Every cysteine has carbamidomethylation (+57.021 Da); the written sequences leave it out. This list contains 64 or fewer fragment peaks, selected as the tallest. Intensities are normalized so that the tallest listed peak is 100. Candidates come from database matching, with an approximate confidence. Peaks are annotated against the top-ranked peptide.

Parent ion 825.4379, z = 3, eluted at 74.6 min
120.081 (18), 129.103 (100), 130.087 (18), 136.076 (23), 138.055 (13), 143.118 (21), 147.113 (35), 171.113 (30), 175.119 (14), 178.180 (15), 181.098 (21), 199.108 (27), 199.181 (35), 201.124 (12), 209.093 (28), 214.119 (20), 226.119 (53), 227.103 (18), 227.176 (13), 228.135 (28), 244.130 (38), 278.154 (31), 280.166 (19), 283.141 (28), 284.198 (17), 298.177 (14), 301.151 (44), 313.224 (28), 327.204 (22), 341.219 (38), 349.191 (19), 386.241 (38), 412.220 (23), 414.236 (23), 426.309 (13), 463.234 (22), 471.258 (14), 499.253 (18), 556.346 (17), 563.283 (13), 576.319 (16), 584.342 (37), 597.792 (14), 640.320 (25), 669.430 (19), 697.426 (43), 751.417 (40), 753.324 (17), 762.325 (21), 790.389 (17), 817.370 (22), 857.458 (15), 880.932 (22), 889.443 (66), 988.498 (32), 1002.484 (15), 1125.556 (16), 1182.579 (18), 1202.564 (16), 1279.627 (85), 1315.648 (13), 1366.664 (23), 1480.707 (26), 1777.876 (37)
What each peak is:
y1 147.113
y2 278.154
y3 349.191
y4 463.234
y5 576.319
y8 857.458
y9 988.498
y10 1125.556
y10++ 563.283
y11 1182.579
y12 1279.627
y12++ 640.320
y13 1366.664
y14 1480.707
y15++ 790.389
y17 1777.876
y17++ 889.443
b2 244.130
b3 301.151
b4 414.236
b5 471.258
b6 584.342
b7 697.426
y1-H2O 129.103
y1-NH3 130.087
y17-NH3++ 880.932
b2-H2O 226.119
b2-NH3 227.103
b3-H2O 283.141
b4-NH3++ 199.108
a4 386.241
a6 556.346
a7 669.430
internal GI-CO 143.118
internal GI 171.113
internal LI-CO 199.181
internal TV 201.124
internal VN 214.119
internal LI 227.176
internal LN 228.135
internal PTV-H2O 280.166
internal IGL 284.198
internal PTV 298.177
internal ILN 341.219
internal PTVN 412.220
internal PTVNS 499.253
Peptide call: DKGIGLIPTVNSPGHMD(-h2o)AILNAMK, probable
Theoretical neutral mass: 2473.2821 Da; Share of listed intensity explained: 79%; Backbone bonds with an ion: 19 of 23; Stretches of unproven order: D1-K2, P8-T9, D17-I19

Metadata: Digestion enzyme: trypsin. Tandem mass spectra were obtained on Orbitrap Fusion Lumos by means of HCD fragmentation.